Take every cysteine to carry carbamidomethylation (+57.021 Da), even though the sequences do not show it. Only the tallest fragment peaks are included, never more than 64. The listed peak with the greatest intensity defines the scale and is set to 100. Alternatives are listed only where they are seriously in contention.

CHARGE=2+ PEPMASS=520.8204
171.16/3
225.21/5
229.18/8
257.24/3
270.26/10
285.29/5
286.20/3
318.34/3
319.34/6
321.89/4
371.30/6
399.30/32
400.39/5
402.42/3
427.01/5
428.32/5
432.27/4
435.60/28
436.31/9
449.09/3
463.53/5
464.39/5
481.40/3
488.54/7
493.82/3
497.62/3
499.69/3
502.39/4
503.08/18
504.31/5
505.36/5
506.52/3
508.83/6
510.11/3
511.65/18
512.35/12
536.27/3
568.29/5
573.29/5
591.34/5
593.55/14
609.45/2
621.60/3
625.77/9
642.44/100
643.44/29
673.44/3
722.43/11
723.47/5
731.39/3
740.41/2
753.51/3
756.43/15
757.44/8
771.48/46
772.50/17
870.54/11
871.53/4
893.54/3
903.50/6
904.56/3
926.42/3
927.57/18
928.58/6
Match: LGVEPILTAK
Confidence: 0.99
Elemental formula: C48H85N11O14; Precursor mass error: -1.4 ppm; Matched intensity: 57%; Stretches of unproven order: P5-I6, T8-K10
Ions assigned: 171.16 is b2; 270.26 is b3; 319.34 is y3; 371.30 is a4; 399.30 is b4; 400.39 is b4 M+1; 432.27 is y4; 511.65 is prec-H2O 2+; 591.34 is b6-H2O; 609.45 is b6; 642.44 is y6; 643.44 is y6 M+1; 722.43 is b7; 723.47 is b7 M+1; 753.51 is y7-H2O; 771.48 is y7; 772.50 is y7 M+1; 870.54 is y8; 871.53 is y8 M+1; 927.57 is y9; 928.58 is y9 M+1

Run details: Species sampled: Magallana gigas. The proteins underwent trypsin digestion. Fragmentation method: CID. Low-resolution MS/MS; allow 0.5 m/z on fragment masses.